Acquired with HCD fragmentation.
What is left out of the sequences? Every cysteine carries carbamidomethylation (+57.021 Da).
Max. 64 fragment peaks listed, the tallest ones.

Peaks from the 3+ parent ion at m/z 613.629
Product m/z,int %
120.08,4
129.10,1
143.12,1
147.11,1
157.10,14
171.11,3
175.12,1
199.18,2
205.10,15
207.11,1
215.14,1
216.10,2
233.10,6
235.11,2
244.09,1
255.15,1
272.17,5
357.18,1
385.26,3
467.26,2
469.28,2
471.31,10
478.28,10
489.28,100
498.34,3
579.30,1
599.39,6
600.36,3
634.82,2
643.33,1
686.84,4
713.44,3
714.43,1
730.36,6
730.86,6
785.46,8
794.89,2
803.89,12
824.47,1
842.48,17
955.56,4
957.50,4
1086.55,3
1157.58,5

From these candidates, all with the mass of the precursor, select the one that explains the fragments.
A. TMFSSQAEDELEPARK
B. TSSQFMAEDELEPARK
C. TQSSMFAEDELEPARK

A
Matching b and y ions: 14 for A, 9 for B and 9 for C.

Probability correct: 99%
Fragment ions: imm F 120.08; y1-18 129.10; y1 147.11; a2 205.10; b2 233.10; y4 471.31; y10^2+ 579.30; y5 600.36; y11-17^2+ 634.82; y11^2+ 643.33; y12^2+ 686.84; y6 713.44; y13^2+ 730.36; y13^2+ iso1 730.86; y14-18^2+ 794.89; y14^2+ 803.89; y7-18 824.47; y7 842.48; y8 957.50; y9 1086.55; y10 1157.58